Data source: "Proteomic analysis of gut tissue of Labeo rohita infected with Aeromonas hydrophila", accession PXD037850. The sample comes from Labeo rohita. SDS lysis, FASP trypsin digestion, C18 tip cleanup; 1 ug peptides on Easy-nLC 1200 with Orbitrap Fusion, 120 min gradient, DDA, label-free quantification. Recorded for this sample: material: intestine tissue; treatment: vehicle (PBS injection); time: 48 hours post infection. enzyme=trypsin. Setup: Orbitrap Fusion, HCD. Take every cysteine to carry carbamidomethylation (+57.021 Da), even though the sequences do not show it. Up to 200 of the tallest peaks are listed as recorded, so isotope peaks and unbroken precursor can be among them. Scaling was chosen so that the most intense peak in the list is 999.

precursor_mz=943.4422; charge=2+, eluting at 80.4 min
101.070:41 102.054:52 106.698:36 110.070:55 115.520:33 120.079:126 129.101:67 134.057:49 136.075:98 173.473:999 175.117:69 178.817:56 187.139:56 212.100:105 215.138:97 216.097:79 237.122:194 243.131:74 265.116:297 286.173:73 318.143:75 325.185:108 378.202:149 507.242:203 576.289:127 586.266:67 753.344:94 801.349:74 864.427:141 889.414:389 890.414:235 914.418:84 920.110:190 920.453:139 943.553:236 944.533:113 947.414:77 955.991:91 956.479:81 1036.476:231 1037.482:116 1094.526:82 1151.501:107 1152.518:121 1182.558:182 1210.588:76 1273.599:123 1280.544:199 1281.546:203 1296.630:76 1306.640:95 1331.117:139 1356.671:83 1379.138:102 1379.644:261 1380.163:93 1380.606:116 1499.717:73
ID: TYLEVEDFPTDLCQR
ID confidence: 90%
Other possibilities: none
Mass error: +7.1 ppm
Explained intensity: 36%
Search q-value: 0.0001
From protein: Diacylglycerol kinase (ROHU_007922, A0A498MAV5)
Protein positions: 64-78
Organism: Labeo rohita
Observed mass: 1884.870 Da
Residues whose order the peaks leave open: T1-Y2, P9-D11, L12-Q14
Explained peaks:
| m/z | ion |
|---|---|
| 101.070 | immonium Q |
| 102.054 | immonium E |
| 120.079 | immonium F |
| 136.075 | immonium Y |
| 175.117 | y1 |
| 237.122 | a2 |
| 265.116 | b2 |
| 378.202 | b3 |
| 507.242 | b4 |
| 576.289 | y4 |
| 889.414 | y7 |
| 890.414 | y7 13C |
| 1036.476 | y8 |
| 1037.482 | y8 13C |
| 1151.501 | y9 |
| 1280.544 | y10 |
| 1281.546 | y10 13C |